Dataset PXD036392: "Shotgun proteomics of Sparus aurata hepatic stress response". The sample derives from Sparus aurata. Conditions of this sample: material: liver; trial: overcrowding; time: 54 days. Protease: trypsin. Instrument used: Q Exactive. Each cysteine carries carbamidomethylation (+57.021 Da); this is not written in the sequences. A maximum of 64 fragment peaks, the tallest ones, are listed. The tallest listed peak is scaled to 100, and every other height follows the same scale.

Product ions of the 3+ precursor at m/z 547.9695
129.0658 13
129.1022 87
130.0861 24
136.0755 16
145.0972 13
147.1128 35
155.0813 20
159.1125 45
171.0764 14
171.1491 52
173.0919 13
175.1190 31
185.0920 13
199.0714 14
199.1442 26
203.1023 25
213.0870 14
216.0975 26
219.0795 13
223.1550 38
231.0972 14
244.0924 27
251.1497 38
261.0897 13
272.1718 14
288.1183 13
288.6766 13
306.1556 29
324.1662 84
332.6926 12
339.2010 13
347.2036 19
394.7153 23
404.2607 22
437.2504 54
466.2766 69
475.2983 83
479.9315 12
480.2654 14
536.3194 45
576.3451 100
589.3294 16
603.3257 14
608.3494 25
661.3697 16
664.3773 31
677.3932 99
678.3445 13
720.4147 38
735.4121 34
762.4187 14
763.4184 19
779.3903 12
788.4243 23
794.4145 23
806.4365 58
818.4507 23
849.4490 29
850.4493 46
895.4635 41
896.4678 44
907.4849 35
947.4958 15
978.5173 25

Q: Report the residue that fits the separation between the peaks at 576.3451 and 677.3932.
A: Measured gap 101.0481 versus residue mass 101.0477: a match to threonine (T).

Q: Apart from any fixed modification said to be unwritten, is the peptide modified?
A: None.

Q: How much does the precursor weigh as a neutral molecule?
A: 1640.887 Da, where the mass equals 3 times (m/z − 1.00728).

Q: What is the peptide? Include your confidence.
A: SVHIVQATETTATRK
P(correct): 99%

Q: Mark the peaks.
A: 129.1022 is y1-H2O, 130.0861 is y1-NH3, 145.0972 is internal-AT-CO, 147.1128 is y1, 155.0813 is internal-AT-H2O, 159.1125 is a2, 173.0919 is internal-AT, 185.0920 is internal-TT-H2O, 203.1023 is internal-TT, 213.0870 is internal-TE-H2O, 223.1550 is internal-HI-CO, 231.0972 is internal-TE, 251.1497 is internal-HI, 288.6766 is y5²⁺, 306.1556 is b3-H2O, 324.1662 is b3, 332.6926 is b6²⁺, 339.2010 is y6²⁺, 394.7153 is y7-H2O²⁺, 404.2607 is y3, 437.2504 is b4, 475.2983 is y4, 536.3194 is b5, 576.3451 is y5, 603.3257 is y11²⁺, 664.3773 is b6, 677.3932 is y6, 735.4121 is b7, 788.4243 is y7-H2O, 806.4365 is y7, 818.4507 is b8-H2O, 907.4849 is y8, 947.4958 is b9-H2O, 978.5173 is y9